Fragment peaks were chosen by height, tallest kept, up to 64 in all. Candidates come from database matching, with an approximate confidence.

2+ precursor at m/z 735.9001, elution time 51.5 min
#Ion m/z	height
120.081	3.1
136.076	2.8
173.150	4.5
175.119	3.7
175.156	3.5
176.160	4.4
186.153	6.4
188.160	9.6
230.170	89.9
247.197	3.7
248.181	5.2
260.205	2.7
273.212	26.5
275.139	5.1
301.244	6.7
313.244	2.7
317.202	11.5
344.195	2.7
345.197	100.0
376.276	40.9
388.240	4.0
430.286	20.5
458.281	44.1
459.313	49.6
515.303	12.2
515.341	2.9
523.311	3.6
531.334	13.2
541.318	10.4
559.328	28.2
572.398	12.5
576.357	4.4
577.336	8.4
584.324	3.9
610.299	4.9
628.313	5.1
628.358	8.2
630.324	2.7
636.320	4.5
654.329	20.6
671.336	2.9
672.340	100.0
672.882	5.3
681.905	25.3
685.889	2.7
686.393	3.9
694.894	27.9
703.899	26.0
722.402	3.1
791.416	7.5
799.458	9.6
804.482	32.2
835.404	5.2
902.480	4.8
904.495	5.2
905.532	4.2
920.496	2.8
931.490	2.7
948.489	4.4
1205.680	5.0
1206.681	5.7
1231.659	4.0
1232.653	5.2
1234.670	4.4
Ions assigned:
y1 376.28
y2 523.31
b1 345.20
b2 458.28
b3 559.33
b6 948.49
y2-CH4SO 459.31
b3-H2O 541.32
a1 317.20
a2 430.29
a3 531.33
a6 920.50
precursor-CH4SO 2+ 703.90
Imm-Y 136.08
tag ion 230.17
Best candidate: (+229.16)-DITYEPM(+15.99)K(+229.16)
ID confidence: near certain, 99%
Mods: a TMT 6/10/11-plex tag on the N-terminus, oxidation on M7 and a TMT 6/10/11-plex tag on K8; Elemental formula: C60[13C]8H109N11[15N]2O20S; Monoisotopic mass: 1469.7842 Da; Share of listed intensity explained: 50%; Backbone bonds with an ion: 5 of 7; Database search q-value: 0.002; Organism: Mus musculus; Precursor neutral mass: 1469.786 Da; Stretches of unproven order: Y4-P6

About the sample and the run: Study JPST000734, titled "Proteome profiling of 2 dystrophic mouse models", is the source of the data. The biological material was derived from Mus musculus. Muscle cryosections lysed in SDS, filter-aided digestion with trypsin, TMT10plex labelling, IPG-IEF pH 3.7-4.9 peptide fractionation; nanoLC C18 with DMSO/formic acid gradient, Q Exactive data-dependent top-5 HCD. Conditions of this sample: strain: C57BL/6 background; material: tibialis anterior muscle; health: mixed: healthy and Duchenne muscular dystrophy models; multiplexed genotypes: wild type, mdx, mdx52 (3 mice each); fraction: IEF fraction 08. The digestion used trypsin. MS2 spectra: HCD, acquired on Q Exactive.